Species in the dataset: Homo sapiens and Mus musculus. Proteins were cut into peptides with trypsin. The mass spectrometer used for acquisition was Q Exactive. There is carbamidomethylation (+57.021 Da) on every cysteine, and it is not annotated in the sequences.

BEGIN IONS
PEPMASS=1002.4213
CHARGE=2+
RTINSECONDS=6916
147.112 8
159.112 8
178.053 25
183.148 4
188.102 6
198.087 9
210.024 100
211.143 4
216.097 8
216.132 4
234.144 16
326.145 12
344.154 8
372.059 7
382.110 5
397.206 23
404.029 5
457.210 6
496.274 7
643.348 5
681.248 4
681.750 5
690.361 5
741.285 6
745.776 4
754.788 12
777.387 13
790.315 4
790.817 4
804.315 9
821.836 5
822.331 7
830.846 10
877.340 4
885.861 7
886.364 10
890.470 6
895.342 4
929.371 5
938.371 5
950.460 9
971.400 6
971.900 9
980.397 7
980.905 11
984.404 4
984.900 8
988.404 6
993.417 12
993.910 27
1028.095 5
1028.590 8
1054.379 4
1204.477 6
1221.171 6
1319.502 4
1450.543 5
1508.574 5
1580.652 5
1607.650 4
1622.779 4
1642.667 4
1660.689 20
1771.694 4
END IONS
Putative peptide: NTQPIMDTDGSYFVYSK and a calcium ion in place of two protons (+37.947 Da), position not fixed by the fragments
Chance of being right: 0.90
Precursor neutral mass: 2002.828 Da
Marked peaks: y1 147.112 | internal PI-CO 183.148 | a2 188.102 | b2-H2O 198.087 | internal PI 211.143 | b2 216.097 | y2-H2O 216.132 | y2 234.144 | b3-H2O 326.145 | b3 344.154 | y3 397.206 | internal PIMD 457.210 | y4 496.274 | y5 643.348 | y14-H2O++ 821.836 | y14-NH3++ 822.331 | y14++ 830.846 | y15-H2O++ 885.861 | y15-NH3++ 886.364 | y8 950.460 | prec-H2O++ 993.417 | prec-NH3++ 993.910 | b9 1054.379 | y10 1204.477 | y11 1319.502 | y12 1450.543 | b13 1508.574 | y14-H2O 1642.667 | y14 1660.689 | y15-NH3 1771.694